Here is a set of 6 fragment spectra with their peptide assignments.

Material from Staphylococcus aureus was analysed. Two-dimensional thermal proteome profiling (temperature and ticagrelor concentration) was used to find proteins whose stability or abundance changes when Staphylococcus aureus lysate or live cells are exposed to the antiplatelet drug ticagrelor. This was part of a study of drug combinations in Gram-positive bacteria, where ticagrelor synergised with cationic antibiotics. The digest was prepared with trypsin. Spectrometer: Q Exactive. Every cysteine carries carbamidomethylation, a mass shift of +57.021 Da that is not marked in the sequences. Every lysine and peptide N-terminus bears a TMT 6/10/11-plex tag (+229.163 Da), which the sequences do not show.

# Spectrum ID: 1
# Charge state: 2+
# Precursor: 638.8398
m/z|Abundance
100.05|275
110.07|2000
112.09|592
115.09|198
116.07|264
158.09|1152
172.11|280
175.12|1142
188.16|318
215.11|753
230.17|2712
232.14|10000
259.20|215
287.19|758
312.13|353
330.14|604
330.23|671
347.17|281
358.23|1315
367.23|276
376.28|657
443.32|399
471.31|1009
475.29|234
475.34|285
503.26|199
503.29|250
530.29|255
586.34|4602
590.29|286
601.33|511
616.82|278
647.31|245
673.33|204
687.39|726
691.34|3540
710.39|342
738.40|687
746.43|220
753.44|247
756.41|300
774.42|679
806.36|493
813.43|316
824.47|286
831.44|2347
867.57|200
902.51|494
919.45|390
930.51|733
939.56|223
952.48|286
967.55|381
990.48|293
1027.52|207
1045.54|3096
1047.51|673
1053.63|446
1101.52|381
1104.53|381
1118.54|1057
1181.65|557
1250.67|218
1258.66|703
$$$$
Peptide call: GALDTSGVDGR
Confidence in the match: firm
Annotation: y2 at 232.14, b4 at 586.34, y7 at 691.34, b9 at 1045.54, tag ion at 230.17, b7 at 831.44, b2 at 358.23, y1-NH3 at 158.09, y1 at 175.12, b3 at 471.31, b1 at 287.19, y2-NH3 at 215.11, b8 at 930.51, b5 at 687.39, b6 at 774.42, a2 at 330.23, y3-NH3 at 330.14, imm R-NH3 at 112.09, a8 at 902.51, y8 at 806.36, a3 at 443.32, y9 at 919.45, b7-H2O at 813.43, b6-H2O at 756.41, y10 at 990.48, y6 at 590.29, y3 at 347.17, a6 at 746.43, a1 at 259.20, b9-H2O at 1027.52, y7-H2O at 673.33, y5 at 503.26

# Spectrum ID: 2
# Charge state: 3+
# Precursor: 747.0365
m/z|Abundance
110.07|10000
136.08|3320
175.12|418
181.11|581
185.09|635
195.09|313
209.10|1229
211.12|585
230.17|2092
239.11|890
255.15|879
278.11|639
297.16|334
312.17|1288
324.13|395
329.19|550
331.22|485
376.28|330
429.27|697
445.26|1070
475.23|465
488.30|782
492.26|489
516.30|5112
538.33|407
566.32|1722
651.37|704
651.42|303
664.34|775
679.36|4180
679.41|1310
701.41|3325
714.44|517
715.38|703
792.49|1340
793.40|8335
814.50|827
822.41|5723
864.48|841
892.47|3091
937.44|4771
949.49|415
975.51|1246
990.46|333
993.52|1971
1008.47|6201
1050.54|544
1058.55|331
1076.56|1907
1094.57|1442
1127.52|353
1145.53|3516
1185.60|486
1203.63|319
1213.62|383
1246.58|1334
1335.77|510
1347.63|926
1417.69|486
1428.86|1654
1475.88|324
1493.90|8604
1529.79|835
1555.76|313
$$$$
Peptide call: TNAYNVTTHADGTATYGPR
Confidence in the match: firm
Annotation: imm H at 110.07, b5 at 793.40, y10 at 1008.47, y8 at 822.41, b3 at 516.30, y9 at 937.44, b4 at 679.36, y11 at 1145.53, imm Y at 136.08, b6 at 892.47, tag ion at 230.17, b7 at 993.52, b8-H2O at 1076.56, b8 at 1094.57, y12 at 1246.58, y3-NH3 at 312.17, b7-H2O at 975.51, internal-HA at 209.10, b2 at 445.26, y13 at 1347.63, internal-TH at 239.11, y2-NH3 at 255.15, a6 at 864.48, a3 at 488.30, y6 at 664.34, a4 at 651.37, internal-YN at 278.11, internal-TH-CO at 211.12, internal-HA-CO at 181.11, y3 at 329.19, y4 at 492.26, b11 at 1417.69, b1 at 331.22, y4-NH3 at 475.23, y1 at 175.12, internal-HAD at 324.13, b9-H2O at 1213.62, y11-H2O at 1127.52, y5^2 at 297.16, y10-H2O at 990.46

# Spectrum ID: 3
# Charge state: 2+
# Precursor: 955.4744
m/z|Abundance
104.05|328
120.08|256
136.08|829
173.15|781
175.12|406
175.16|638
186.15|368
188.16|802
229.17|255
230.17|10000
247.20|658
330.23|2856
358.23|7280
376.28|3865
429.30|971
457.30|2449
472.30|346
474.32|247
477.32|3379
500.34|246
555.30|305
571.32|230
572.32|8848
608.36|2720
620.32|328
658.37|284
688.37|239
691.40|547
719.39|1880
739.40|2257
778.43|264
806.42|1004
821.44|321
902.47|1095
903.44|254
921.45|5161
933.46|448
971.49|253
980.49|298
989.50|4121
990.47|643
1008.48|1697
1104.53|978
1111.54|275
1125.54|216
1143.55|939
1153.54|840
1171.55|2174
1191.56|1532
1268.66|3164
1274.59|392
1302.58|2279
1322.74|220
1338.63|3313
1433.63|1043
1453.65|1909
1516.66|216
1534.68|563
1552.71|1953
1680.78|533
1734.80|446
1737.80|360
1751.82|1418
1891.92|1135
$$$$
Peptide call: QVDFSDSYMMTK
Confidence in the match: firm
Annotation: tag ion at 230.17, b3 at 572.32, b1 at 358.23, b6 at 921.45, y6 at 989.50, y1 at 376.28, y2 at 477.32, y9 at 1338.63, a1 at 330.23, y3 at 608.36, b2 at 457.30, b9 at 1302.58, y4 at 739.40, b8 at 1171.55, y11 at 1552.71, y10 at 1453.65, b4 at 719.39, b7 at 1008.48, y8 at 1191.56, y5 at 902.47, b10 at 1433.63, b5 at 806.42, y7 at 1104.53, a2 at 429.30, a8 at 1143.55, b8-H2O at 1153.54, imm Y at 136.08, b7-H2O at 990.47, b11 at 1534.68, a4 at 691.40, a9 at 1274.59, imm M at 104.05, b3-NH3 at 555.30, a7 at 980.49, a5 at 778.43, imm F at 120.08, b6-H2O at 903.44, y6-H2O at 971.49, b11-H2O at 1516.66

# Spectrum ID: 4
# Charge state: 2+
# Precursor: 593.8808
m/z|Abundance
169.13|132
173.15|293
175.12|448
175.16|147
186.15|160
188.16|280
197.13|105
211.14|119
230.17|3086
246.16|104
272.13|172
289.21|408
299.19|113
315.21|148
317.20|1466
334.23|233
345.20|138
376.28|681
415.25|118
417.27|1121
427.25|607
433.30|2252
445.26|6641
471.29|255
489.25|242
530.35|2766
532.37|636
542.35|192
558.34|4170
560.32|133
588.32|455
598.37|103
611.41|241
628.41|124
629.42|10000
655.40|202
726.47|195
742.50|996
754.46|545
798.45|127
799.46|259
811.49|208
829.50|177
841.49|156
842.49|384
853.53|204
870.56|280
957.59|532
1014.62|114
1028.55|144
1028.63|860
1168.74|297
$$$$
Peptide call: SQIPVGK
Confidence in the match: firm
Annotation: y4 at 629.42, b2 at 445.26, b3 at 558.34, tag ion at 230.17, a3 at 530.35, y2 at 433.30, b1 at 317.20, a2 at 417.27, y5 at 742.50, y1 at 376.28, y3 at 532.37, b2-H2O at 427.25, b5 at 754.46, a1 at 289.21, y6 at 870.56, y4-H2O at 611.41, b6 at 811.49, y6-NH3 at 853.53, b4 at 655.40, a5 at 726.47, y4^2 at 315.21, internal-PV-CO at 169.13, internal-IP at 211.14, internal-PV at 197.13

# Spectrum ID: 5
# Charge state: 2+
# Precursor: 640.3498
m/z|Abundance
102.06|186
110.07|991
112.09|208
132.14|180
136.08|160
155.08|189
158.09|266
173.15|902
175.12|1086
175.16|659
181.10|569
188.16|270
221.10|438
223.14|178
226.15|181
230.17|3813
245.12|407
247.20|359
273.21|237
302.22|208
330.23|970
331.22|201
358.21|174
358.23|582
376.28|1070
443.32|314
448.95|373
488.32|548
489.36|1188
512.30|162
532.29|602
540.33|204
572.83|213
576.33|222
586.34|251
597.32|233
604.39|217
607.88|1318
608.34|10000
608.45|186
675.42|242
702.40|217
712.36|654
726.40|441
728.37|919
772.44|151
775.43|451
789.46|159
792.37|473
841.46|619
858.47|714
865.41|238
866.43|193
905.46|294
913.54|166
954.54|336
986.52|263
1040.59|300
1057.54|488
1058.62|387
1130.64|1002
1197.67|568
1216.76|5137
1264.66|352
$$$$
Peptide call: QM[+15.9949]ASEILSR
Confidence in the match: good
Annotation: p-CH4SO^2 at 608.34, tag ion at 230.17, y1 at 175.12, a1 at 330.23, b5-CH4SO at 728.37, y8-CH4SO at 858.47, b6-CH4SO at 841.46, b1 at 358.23, y4 at 488.32, b5 at 792.37, y7 at 775.43, y2-NH3 at 245.12, b7-CH4SO at 954.54, b6 at 905.46, y1-NH3 at 158.09, imm R-NH3 at 112.09, imm E at 102.06, y3-NH3 at 358.21, b3-CH4SO at 512.30

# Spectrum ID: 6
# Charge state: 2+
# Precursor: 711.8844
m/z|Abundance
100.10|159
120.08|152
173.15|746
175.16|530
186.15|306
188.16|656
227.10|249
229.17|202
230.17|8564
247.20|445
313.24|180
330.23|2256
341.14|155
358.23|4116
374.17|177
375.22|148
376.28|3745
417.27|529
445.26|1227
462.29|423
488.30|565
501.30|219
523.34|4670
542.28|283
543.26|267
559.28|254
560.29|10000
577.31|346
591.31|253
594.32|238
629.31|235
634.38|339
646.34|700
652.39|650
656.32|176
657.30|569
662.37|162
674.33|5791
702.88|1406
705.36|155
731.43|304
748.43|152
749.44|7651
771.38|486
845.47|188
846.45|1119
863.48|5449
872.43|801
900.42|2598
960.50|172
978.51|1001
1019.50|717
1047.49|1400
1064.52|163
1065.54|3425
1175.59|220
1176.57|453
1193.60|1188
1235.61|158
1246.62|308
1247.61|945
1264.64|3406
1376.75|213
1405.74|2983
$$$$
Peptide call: QSDNPEFK
Confidence in the match: firm
Annotation: b3 at 560.29, tag ion at 230.17, y4 at 749.44, b4 at 674.33, y5 at 863.48, y2 at 523.34, b1 at 358.23, y1 at 376.28, y7 at 1065.54, b6 at 900.42, a1 at 330.23, p-H2O^2 at 702.88, b7 at 1047.49, b2 at 445.26, y5-NH3 at 846.45, y6 at 978.51, a6 at 872.43, a7 at 1019.50, a4 at 646.34, y3 at 652.39, b4-NH3 at 657.30, a2 at 417.27, b5 at 771.38, y3-H2O at 634.38, y4-H2O at 731.43, b3-H2O at 542.28, b3-NH3 at 543.26, internal-PE at 227.10, y5-H2O at 845.47, internal-PEF at 374.17, b4-H2O at 656.32, y6-H2O at 960.50, internal-NPE at 341.14, imm F at 120.08, y4^2 at 375.22